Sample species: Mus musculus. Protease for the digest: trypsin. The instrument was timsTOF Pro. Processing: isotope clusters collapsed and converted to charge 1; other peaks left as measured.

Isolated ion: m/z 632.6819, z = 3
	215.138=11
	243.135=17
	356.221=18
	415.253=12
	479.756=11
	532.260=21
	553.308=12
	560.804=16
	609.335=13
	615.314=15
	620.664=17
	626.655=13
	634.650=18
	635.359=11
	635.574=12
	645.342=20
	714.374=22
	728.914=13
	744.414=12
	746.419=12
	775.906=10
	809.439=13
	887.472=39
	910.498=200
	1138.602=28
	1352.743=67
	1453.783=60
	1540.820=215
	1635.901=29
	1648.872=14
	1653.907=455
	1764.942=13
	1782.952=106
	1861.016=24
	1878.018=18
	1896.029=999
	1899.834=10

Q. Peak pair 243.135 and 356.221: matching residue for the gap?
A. That is a gap of 113.086, so it matches leucine or isoleucine (L/I) (residue mass 113.084).

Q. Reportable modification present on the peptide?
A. Yes, list hydroxyisobutyrylation on K6.

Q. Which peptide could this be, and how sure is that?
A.
  LEISTK[hydroxyisobutyryl]EVPVVHTETK: 0.90

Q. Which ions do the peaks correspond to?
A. 615.314 (y5), 714.374 (y6), 910.498 (y8), 1138.602 (y10), 1352.743 (y11), 1453.783 (y12), 1540.820 (y13), 1653.907 (y14), 1782.952 (y15), 243.135 (b2), 356.221 (b3), 887.472 (b7), 1648.872 (b14), 560.804 (y10-H2O 2+), 1635.901 (y14-H2O), 1764.942 (y15-H2O), 215.138 (a2), 1896.029 (prec), 532.260 (int. STK[hydroxyisobutyryl]E)

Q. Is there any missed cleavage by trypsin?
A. None present.